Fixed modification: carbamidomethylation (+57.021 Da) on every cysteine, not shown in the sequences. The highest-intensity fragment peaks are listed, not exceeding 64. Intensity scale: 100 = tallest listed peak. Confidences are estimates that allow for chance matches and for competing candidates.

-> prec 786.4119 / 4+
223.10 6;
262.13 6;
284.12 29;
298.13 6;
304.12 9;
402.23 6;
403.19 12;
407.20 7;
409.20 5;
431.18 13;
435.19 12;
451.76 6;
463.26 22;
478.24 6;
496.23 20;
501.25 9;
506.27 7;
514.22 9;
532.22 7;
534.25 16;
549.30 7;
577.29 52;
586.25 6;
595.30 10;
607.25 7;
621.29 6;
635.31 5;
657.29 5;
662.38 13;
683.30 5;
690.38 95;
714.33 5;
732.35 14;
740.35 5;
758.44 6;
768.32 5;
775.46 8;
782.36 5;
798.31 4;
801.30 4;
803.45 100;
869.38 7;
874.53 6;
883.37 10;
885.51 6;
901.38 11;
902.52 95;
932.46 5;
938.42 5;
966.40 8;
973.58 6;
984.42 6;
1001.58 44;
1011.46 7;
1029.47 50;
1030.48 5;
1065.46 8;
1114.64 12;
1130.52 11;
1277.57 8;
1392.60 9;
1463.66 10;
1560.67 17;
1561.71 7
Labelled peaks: 262.13 = y2+ | 409.20 = y3+ | 496.23 = y4+ | 595.30 = y5+ | 732.35 = y6+ | 932.46 = y8+ | 1029.47 = y9+ | 1130.52 = y10+ | 1277.57 = y11+ | 1392.60 = y12+ | 1463.66 = y13+ | 1560.67 = y14+ | 463.26 = b4+ | 577.29 = b5+ | 690.38 = b6+ | 902.52 = b8+ | 451.76 = b8++ | 1001.58 = b9+ | 501.25 = b9++ | 1114.64 = b10+ | 883.37 = b24+++ | 478.24 = y4-H2O+ | 714.33 = y6-H2O+ | 1011.46 = y9-H2O+ | 885.51 = b8-NH3+ | 435.19 = a4+ | 549.30 = a5+ | 662.38 = a6+ | 775.46 = a7+ | 874.53 = a8+ | 973.58 = a9+ | 803.45 = b7+ or y7+ | 1030.48 = y9+ 13C | 1561.71 = y14+ 13C
Sequences that fit:
1. (fo)-ILAHNLIVVIASYFPADFTPEAHVSFDK - fairly high
Elemental formula: C149H220N34O41; Theoretical neutral mass: 3141.6175 Da; Precursor mass error: +0.3 ppm; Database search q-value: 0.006; Source protein: Hemoglobin subunit alpha-B-like (LOC115576217, A0A671UGD7); Location: 103-130; Organism: Sparus aurata

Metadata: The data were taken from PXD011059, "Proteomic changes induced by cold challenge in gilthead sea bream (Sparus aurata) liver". Sample: Sparus aurata. The study examines how liver protein abundance in juvenile gilthead sea bream changes when water temperature drops, mimicking winter conditions. Fish in recirculating aquaculture tanks were cooled from 18 °C to 11 °C over 4 weeks, then held at 11 °C for 4 more weeks. Livers were sampled at the start (t0), end of cooling (t1) and end of cold maintenance (t2), pooled in three pools of three fish per time point, and analysed by label-free shotgun proteomics with two technical replicates. Conditions of this sample: material: liver (pool of three fish); time: t2 (end of 4-week cold maintenance at 11 °C); medium: experimental feed formulation; setting: recirculating aquaculture system tanks; extract: urea/thiourea/CHAPS protein extract, filter-aided tryptic digest. Cleavage enzyme: trypsin. Note that the instrument was Q-Tof Ultima. Fragments were measured at unit resolution, so match them within 0.5 m/z.